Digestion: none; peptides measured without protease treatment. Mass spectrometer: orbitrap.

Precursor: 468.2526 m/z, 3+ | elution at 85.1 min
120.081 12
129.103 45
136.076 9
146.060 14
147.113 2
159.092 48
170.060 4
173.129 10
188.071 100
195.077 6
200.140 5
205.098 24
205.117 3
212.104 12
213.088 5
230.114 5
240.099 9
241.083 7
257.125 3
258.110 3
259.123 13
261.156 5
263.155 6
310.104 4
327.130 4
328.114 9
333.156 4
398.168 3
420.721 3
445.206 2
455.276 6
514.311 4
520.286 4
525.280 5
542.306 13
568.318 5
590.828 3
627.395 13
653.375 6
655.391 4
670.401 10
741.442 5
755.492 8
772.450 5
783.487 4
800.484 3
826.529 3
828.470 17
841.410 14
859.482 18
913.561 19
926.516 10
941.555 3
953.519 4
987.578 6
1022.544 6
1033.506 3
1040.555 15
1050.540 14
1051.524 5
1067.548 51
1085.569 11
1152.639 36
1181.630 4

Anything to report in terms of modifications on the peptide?
No modifications to list.

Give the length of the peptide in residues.
It has 12 residues.

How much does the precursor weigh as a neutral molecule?
The calculation (m/z − 1.00728) × 3 returns 1401.736 Da.

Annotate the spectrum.
205.098: y(1), 772.450: y(6), 859.482: y(7), 987.578: y(8), 258.110: b(2), 1085.569: b(10), 240.099: b(2)-H2O, 241.083: b(2)-NH3, 327.130: b(3)-H2O, 328.114: b(3)-NH3, 398.168: b(4)-H2O, 420.721: b(8)-H2O++, 953.519: b(9)-H2O, 1181.630: b(11)-NH3, 590.828: b(11)-H2O++, 230.114: a(2), 455.276: int. ARLN, 159.092: imm(W)

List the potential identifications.
1) QESAKSARLNLW (high)

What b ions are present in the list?
b2 and b10.